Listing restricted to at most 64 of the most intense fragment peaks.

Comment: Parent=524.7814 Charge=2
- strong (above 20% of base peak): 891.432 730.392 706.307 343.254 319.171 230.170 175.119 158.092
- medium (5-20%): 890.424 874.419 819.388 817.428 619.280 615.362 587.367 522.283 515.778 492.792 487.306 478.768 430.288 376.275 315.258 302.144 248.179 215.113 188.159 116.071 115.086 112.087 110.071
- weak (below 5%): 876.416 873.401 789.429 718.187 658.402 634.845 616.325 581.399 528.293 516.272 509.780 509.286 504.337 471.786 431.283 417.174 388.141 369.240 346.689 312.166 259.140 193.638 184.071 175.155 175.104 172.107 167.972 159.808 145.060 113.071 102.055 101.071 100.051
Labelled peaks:
101.071,imm. Q
112.087,imm. R-NH3
145.060,internal-SG
158.092,y(1)-NH3
175.119,y(1)
215.113,y(2)-NH3
230.170,intact tag
302.144,y(3)-NH3
315.258,a(1)
319.171,y(3)
343.254,b(1)
417.174,y(4)-NH3
430.288,b(2)
487.306,b(3)
515.778,prec-H2O++
516.272,prec-NH3++
587.367,a(4)
615.362,b(4)
619.280,y(6)
706.307,y(7)
730.392,b(5)
789.429,a(6)
817.428,b(6)
Interpretation: [+229.1629]-LSGQDSGR
Estimated confidence: high
Mods: a TMT 6/10/11-plex tag on the N-terminus; Formula: C39[13C]4H74N13[15N]O16; Explained intensity: 66%; Stretches of unproven order: none

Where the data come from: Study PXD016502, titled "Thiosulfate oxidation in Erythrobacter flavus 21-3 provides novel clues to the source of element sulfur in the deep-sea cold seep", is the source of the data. The sample was obtained from Qipengyuania flava. Sample details: strain: 21-3; genome: CP032228; material: cells; genotype: wild type; medium: 2216E marine broth in artificial seawater. Proteins were digested with trypsin. Acquisition: HCD on Q Exactive Plus.